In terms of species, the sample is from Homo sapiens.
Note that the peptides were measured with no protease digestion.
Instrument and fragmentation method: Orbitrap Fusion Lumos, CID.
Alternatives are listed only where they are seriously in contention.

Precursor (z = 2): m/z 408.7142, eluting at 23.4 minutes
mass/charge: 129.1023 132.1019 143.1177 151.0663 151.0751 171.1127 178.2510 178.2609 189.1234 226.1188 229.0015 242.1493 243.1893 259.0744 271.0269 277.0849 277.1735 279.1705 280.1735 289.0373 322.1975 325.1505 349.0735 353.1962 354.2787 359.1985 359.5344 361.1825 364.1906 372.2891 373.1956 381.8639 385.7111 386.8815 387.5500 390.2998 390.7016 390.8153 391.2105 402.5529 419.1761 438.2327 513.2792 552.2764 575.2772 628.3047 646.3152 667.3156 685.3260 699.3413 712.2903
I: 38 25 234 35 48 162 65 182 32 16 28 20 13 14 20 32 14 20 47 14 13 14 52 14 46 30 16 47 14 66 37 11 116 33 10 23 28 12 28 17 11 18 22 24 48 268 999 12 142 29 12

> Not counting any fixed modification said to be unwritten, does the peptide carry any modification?
No.

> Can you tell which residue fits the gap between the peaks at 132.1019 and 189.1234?
Gap of 57.0215 observed, consistent with residue mass 57.0215 for glycine (G).

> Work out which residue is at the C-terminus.
L/I, that is, leucine or isoleucine.

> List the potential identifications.
- AVARDDGL (0.99)

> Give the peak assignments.
132.1019 (y1), 189.1234 (y2), 419.1761 (y4), 575.2772 (y5), 646.3152 (y6), 373.1956 (y7²⁺), 171.1127 (b2), 242.1493 (b3), 513.2792 (b5), 628.3047 (b6), 685.3260 (b7), 364.1906 (y7-H2O²⁺), 667.3156 (b7-H2O), 143.1177 (a2)

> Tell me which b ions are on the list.
b2, b3, b5, b6 and b7.

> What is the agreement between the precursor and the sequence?
Referenced to the computed m/z of 408.7141, the error is +0.1 ppm.

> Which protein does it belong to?
Transgelin-2 (TAGLN2, P37802), residues 136 to 143.